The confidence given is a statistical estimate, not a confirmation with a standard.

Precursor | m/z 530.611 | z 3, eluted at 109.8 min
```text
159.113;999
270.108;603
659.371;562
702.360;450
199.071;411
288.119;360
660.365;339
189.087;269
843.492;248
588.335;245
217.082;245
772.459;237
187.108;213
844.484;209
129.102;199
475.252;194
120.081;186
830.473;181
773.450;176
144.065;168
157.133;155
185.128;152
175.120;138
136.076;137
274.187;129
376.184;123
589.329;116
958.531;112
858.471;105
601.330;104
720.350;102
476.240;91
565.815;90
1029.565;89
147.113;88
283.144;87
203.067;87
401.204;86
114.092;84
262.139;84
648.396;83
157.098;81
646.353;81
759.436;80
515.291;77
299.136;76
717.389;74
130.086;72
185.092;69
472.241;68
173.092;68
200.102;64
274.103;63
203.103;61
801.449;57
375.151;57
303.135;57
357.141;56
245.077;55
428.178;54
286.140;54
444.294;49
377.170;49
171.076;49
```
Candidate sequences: {"SVSDATAQAIDKEVR": "99%"}
Modifications: none; Formula: C65H112N20O26; Cleavages seen: 10 of 14; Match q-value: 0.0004; Neutral mass: 1588.811 Da; Stretches of unproven order: S1-V2, S3-D4, D11-E13
Annotation:
a_2	159.11
y_13^2	702.36
b_2	187.11
y_7	830.47
y_1	175.12
y_2	274.19
y_8	958.53
y_11^2	601.33
y_10^2	565.82
y_9	1029.57
y_5	646.35
y_6	759.44
y_9^2	515.29
SDA internal	274.10
SDAT internal	375.15
Probable co-eluting peptide: DTALAIVNDK (2+, m/z 530.29): y_1 147.11, b_2 217.08, y_2 262.14, b_3 288.12, y_3 376.18, b_4 401.20, b_5 472.24, y_4 475.25, y_5 588.34, y_6 659.37, y_7 772.46, y_8 843.49

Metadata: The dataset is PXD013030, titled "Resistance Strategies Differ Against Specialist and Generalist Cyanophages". Recorded for this sample: organism: Synechococcus; treatment: cyanophage infection. The protein sample was treated with trypsin for digestion. Fragmentation: HCD; instrument: Q Exactive.